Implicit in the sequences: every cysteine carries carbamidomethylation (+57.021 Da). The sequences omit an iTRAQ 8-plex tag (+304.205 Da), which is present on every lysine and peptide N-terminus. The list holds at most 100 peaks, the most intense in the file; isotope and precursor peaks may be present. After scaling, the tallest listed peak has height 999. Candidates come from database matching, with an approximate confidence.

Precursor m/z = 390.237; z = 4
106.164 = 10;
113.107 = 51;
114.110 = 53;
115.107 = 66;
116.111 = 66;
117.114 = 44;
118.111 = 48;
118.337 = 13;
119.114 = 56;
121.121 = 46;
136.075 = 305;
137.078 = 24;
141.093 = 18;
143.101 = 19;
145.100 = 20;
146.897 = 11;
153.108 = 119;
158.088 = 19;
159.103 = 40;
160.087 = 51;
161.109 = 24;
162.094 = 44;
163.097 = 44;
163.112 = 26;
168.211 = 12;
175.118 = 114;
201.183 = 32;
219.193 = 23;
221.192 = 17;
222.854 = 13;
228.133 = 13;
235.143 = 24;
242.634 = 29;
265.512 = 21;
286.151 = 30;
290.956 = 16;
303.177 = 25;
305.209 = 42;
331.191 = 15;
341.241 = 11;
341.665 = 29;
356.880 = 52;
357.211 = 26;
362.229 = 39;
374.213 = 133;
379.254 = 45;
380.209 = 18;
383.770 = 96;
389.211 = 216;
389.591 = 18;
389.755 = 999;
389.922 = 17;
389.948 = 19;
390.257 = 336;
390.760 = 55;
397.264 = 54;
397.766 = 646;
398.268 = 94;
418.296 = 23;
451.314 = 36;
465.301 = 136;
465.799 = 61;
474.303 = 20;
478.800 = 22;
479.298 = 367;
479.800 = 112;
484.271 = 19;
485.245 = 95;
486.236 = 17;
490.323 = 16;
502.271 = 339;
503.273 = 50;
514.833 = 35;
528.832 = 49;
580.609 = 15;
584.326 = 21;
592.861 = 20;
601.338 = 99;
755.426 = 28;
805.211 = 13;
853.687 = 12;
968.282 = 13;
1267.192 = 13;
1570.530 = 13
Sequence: GKYVQAQR [firm, 99%]
Mods: only the fixed ones
Formula: C55[13C]14H116N20[15N]2O18
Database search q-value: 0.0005
Source protein: 60S ribosomal protein L8 (rpl2, B5Y3U9)
Location: 2-9
Taxon: Phaeodactylum tricornutum
Order not shown by the fragments: none
What each peak is: 113.107 [reporter ion]; 114.110 [reporter ion]; 115.107 [reporter ion]; 116.111 [reporter ion]; 117.114 [reporter ion]; 118.111 [reporter ion]; 119.114 [reporter ion]; 121.121 [reporter ion]; 136.075 [imm Y]; 137.078 [imm Y isotope]; 175.118 [y1]; 228.133 [VQ internal]; 286.151 [y2-NH3]; 303.177 [y2]; 305.209 [tag ion]; 362.229 [b1]; 374.213 [y3]; 397.766 [b2 2+]; 398.268 [b2 2+ isotope]; 479.298 [b3 2+]; 479.800 [b3 2+ isotope]; 485.245 [y4-NH3]; 502.271 [y4]; 503.273 [y4 isotope]; 528.832 [b4 2+]; 592.861 [b5 2+]; 601.338 [y5]

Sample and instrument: Material from Phaeodactylum tricornutum was analysed. Conditions of this sample: material: cells. The digest was prepared with trypsin. The spectra were recorded on LTQ Orbitrap Velos.